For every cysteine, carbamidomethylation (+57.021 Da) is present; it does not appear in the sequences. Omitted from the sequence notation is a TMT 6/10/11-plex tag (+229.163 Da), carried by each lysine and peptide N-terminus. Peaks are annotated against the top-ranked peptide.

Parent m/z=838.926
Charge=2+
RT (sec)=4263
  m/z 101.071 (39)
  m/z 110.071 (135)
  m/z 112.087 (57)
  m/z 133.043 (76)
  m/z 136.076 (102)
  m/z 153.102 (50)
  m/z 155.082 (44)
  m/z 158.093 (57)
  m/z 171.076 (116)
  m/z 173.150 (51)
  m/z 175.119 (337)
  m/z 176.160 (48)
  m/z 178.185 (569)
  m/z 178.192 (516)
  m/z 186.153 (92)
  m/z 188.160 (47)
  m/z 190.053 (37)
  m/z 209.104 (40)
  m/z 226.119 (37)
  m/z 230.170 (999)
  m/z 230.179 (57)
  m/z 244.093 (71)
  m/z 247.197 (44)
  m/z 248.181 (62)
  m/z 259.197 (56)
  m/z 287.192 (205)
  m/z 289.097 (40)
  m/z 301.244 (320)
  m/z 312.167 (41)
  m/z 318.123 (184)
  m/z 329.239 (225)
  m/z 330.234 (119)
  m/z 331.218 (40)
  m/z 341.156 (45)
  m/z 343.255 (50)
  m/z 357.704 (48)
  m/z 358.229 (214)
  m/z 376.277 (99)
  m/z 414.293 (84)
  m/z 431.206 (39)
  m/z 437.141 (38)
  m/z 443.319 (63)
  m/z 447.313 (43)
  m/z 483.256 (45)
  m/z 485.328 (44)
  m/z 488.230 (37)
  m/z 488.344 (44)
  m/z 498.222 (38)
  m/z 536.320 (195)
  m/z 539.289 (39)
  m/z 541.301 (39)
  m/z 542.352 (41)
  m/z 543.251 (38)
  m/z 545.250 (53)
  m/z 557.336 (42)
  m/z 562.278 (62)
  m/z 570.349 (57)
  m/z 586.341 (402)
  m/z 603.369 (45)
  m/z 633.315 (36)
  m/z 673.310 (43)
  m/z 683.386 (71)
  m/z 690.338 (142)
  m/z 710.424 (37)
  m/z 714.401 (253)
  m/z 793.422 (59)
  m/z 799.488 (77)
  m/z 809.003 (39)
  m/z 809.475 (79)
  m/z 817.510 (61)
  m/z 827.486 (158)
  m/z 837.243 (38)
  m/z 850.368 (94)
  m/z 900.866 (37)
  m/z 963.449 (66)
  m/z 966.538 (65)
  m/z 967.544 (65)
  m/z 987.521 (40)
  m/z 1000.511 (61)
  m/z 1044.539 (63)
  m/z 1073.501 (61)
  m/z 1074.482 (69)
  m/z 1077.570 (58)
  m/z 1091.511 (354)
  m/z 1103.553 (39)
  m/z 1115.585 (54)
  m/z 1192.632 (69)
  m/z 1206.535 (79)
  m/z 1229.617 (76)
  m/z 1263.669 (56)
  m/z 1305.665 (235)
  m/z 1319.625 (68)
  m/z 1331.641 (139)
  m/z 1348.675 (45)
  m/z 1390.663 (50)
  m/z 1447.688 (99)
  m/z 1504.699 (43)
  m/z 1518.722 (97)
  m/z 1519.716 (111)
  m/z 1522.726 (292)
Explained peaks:
m/z 175.119: y(1)
m/z 562.278: y(5)
m/z 633.315: y(6)
m/z 690.338: y(7)
m/z 850.368: y(8)
m/z 963.449: y(9)
m/z 1091.511: y(10)
m/z 1206.535: y(11)
m/z 1319.625: y(12)
m/z 1390.663: y(13)
m/z 287.192: b(1)
m/z 358.229: b(2)
m/z 586.341: b(4)
m/z 714.401: b(5)
m/z 827.486: b(6)
m/z 987.521: b(7)
m/z 1044.539: b(8)
m/z 1115.585: b(9)
m/z 1229.617: b(11)
m/z 158.093: y(1)-NH3
m/z 318.123: y(2)-NH3
m/z 431.206: y(3)-NH3
m/z 488.230: y(4)-NH3
m/z 545.250: y(5)-NH3
m/z 673.310: y(7)-NH3
m/z 1074.482: y(10)-NH3
m/z 809.475: b(6)-H2O
m/z 259.197: a(1)
m/z 330.234: a(2)
m/z 443.319: a(3)
m/z 799.488: a(6)
m/z 289.097: CGA internal
m/z 101.071: imm(Q)
m/z 112.087: imm(R-NH3)
m/z 133.043: imm(C(cam))
m/z 230.170: intact tag
Shortlist:
1. GALDQLCGAGGLCR | 99%
Matched intensity: 46%; Order not fixed by the main ion series: L12-C13

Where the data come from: Taxonomy: Homo sapiens. Digestion enzyme: trypsin. MS instrument: Q Exactive | fragmentation: HCD.